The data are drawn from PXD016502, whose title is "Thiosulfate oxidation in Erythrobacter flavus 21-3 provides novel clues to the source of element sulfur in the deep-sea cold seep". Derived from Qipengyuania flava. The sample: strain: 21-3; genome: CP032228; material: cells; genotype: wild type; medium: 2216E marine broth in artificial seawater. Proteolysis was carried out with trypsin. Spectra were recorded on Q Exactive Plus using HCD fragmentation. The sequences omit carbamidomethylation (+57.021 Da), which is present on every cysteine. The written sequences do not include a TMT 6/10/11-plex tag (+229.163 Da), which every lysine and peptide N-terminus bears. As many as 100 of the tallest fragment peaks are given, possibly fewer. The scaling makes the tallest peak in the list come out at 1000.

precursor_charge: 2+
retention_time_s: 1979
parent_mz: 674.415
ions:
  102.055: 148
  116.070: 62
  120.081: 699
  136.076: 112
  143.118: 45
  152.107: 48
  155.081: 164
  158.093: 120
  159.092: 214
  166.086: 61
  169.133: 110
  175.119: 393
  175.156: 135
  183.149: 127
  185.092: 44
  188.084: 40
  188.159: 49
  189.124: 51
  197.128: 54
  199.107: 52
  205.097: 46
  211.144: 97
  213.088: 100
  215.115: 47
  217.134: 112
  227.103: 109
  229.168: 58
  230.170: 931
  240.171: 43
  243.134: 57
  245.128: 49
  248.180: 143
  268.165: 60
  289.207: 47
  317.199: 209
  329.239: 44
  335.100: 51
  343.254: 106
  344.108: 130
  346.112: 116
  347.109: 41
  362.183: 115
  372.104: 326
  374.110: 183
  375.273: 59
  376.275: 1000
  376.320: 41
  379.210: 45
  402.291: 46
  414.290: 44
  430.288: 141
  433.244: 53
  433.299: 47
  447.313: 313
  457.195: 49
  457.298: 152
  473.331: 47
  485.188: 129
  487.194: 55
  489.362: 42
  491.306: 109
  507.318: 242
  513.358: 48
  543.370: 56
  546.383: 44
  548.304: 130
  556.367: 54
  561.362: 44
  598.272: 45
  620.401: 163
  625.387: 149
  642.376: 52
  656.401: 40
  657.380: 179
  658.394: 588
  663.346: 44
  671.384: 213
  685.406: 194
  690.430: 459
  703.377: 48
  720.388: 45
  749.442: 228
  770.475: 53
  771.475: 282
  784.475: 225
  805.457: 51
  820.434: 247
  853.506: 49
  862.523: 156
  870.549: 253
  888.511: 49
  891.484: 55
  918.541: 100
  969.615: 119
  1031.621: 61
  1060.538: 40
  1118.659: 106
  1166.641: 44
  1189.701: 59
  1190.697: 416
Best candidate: SLIDLVVFGR - almost certain
Formula: C60[13C]4H107N14[15N]O16
Monoisotopic mass: 1346.8125 Da
Bond coverage: 8 of 9
Organism: Qipengyuania flava
Neutral mass: 1346.815 Da
Termini: one end was not made by the enzyme
Order not fixed by the main ion series: F8-G9
Peak labels: {"cleaved tag": 230.170, "imm. F": 120.081, "b4": 658.394, "y6": 690.430, "y1": 175.119, "b5": 771.475, "b6": 870.549, "b1": 317.199, "b2": 430.288, "y1-NH3": 158.093, "b7": 969.615, "y3-NH3": 362.183, "y8": 918.541, "y9": 1031.621, "b3": 543.370, "y7": 805.457, "y2-NH3": 215.115, "a1": 289.207, "a2": 402.291, "y3": 379.210}